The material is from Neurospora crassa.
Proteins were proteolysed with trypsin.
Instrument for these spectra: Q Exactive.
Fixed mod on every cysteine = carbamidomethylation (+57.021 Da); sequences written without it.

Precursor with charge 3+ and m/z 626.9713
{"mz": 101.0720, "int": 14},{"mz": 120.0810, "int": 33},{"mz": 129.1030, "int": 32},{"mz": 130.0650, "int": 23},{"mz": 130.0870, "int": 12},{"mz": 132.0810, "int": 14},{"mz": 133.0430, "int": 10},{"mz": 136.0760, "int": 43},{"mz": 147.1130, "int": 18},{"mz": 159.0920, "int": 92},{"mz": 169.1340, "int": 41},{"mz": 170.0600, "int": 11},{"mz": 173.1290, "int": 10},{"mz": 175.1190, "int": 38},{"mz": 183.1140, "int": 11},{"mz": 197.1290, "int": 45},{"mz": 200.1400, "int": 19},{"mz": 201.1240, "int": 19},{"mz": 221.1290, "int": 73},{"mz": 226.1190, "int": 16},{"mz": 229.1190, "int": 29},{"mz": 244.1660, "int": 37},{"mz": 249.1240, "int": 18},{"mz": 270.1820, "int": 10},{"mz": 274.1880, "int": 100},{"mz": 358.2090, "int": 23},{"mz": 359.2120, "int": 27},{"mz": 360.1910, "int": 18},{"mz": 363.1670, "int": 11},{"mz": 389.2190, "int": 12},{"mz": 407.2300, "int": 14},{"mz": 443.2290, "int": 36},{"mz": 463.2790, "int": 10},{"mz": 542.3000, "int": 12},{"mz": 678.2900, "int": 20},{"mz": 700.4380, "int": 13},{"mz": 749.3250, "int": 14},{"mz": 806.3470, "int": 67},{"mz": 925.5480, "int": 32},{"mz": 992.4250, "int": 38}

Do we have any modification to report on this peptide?
No.

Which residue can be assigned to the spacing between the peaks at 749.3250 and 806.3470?
The separation is 57.0220, consistent with glycine (G) at residue mass 57.0215.

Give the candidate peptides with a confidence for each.
LDVPVYTVWGACEDVR, probability 0.99

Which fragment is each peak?
133.0430 -> imm. C(cam); 136.0760 -> imm. Y; 159.0920 -> imm. W; 169.1340 -> int(VP-CO); 175.1190 -> y1; 197.1290 -> int(VP); 201.1240 -> a2; 229.1190 -> b2; 274.1880 -> y2; 360.1910 -> int(PVY); 389.2190 -> y3; 407.2300 -> b4-H2O; 678.2900 -> y5; 749.3250 -> y6; 806.3470 -> y7; 992.4250 -> y8

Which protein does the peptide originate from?
Ser/Thr protein phosphatase (NCU09861, V5IL20), residues 144 to 159.

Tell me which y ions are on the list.
y1, y2, y3, y5, y6, y7 and y8.